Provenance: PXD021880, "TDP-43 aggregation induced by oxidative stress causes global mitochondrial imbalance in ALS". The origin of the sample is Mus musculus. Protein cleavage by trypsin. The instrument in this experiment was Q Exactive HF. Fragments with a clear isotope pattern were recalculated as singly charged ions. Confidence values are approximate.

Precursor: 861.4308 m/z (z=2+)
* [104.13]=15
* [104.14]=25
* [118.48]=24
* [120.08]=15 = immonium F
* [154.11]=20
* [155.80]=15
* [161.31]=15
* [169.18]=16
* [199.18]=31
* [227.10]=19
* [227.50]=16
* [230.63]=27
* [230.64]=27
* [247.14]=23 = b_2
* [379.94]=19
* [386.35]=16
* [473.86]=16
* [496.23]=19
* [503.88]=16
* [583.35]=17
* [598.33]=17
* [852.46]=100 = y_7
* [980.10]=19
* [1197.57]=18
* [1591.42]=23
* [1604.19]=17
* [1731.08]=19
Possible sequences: {"FVEEDHIPYINAFK": "toss-up"}
Precursor neutral mass: 1720.847 Da